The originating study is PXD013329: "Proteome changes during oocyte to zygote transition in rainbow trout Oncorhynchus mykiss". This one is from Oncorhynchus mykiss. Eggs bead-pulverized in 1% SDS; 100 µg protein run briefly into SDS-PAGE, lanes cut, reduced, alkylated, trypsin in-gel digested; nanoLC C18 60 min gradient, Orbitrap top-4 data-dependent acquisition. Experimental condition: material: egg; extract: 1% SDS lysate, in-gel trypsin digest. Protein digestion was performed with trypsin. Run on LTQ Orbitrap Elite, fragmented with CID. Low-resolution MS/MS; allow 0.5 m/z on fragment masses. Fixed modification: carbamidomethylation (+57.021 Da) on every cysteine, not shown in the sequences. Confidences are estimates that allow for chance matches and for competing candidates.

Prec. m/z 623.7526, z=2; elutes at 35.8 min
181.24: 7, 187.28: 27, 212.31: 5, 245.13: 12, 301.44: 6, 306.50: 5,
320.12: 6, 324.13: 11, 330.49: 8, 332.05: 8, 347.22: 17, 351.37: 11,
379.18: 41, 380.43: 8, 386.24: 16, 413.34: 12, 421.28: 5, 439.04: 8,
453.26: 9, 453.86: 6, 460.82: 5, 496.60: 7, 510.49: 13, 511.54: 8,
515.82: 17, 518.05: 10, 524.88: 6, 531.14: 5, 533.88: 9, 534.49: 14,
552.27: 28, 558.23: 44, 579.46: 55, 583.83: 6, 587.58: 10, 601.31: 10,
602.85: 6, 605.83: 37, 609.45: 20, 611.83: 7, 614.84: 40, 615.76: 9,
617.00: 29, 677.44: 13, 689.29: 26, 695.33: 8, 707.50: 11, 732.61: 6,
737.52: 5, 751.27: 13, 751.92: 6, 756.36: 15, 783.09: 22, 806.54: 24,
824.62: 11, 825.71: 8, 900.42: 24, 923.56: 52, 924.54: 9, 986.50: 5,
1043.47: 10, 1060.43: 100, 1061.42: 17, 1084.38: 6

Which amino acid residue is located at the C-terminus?
Alanine, A.

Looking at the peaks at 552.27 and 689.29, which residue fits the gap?
The gap equals 137.02 and corresponds to histidine (H), which has a residue mass of 137.06.

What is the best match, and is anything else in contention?
YCVEHPNCPA (almost certain, 99%)

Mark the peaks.
187.28 y2, 347.22 y3, 558.23 y5, 695.33 y6, 923.56 y8, 324.13 b2, 552.27 b4, 689.29 b5, 900.42 b7, 1060.43 b8, 579.46 b9^2+, 1043.47 b8-17, 614.84 parent-18^2+, 924.54 y8 isotope, 1061.42 b8 isotope

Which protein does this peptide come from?
Vitellogenin (vtg1, Q92093), residues 446 to 455; the same sequence is also encoded elsewhere (other genes: 33).